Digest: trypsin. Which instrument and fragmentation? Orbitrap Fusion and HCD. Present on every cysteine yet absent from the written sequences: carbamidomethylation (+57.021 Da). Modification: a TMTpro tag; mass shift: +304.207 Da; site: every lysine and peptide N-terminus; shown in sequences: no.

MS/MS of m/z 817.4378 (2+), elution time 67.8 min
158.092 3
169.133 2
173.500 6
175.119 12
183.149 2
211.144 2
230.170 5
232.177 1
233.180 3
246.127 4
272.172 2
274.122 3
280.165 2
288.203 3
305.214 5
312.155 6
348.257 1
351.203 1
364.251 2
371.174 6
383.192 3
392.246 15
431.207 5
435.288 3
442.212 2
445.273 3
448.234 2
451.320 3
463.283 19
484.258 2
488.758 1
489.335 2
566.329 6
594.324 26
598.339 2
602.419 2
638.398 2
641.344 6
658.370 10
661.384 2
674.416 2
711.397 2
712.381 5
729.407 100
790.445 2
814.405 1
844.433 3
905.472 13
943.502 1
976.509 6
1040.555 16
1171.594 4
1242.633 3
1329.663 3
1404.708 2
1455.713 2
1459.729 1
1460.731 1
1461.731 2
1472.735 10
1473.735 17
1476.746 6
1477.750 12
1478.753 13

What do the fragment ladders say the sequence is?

From precursor m/z 817.4378 and charge 2+, the neutral mass comes to 1632.861 Da.

From a start of water plus a proton (19.018), the y ions read from the C-terminal end:
y1 175.119: +156.101 = R
y2 288.203: +113.084 = L/I
y3 448.234: +160.031 = C(+57.02)
y5 658.370: +210.136 = a gap, perhaps L/I + P
y6 729.407: +71.037 = A
y7 844.433: +115.026 = D
y8 943.502: +99.069 = V
y9 1040.555: +97.053 = P
y10 1171.594: +131.039 = M
y11 1242.633: +71.039 = A
Subtracting the last y ion from MH+: 391.24 = S with the terminal +304.21

Starting from a proton (1.007), the b series reads from the N-terminus:
b1 392.246: +391.239 = S with the terminal +304.21
b2 463.283: +71.037 = A
b3 594.324: +131.041 = M
b5 790.445: +196.121 = a gap, perhaps P + V
b6 905.472: +115.027 = D
b7 976.509: +71.037 = A

The steps fix SAMPVDA[gap 210.136]CLR, where a mass stands for residues that they leave open. Read L as L or I.

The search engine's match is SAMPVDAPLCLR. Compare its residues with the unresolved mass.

210.136 = PL (calculated 210.137)
Whole peptide: calculated 1632.865 Da, measured 1632.861.

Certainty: confident, 99%
Ion assignments: 729.407 -> y6, 594.324 -> b3, 463.283 -> b2, 1040.555 -> y9, 392.246 -> b1, 905.472 -> b6, 175.119 -> y1, 658.370 -> y5, 566.329 -> a3, 312.155 -> int. PVD, 976.509 -> b7, 371.174 -> int. PLC, 641.344 -> y5-NH3, 305.214 -> intact tag, 431.207 -> y3-NH3, 712.381 -> y6-NH3, 246.127 -> int. LC-CO, 1171.594 -> y10, 1242.633 -> y11, 435.288 -> a2, 274.122 -> int. LC, 383.192 -> int. PVDA, 844.433 -> y7, 445.273 -> b2-H2O, 288.203 -> y2, 158.092 -> y1-NH3, 364.251 -> a1, 211.144 -> int. PL, 448.234 -> y3, 183.149 -> int. PL-CO, 442.212 -> int. APLC, 790.445 -> b5, 484.258 -> int. PLCL, 943.502 -> y8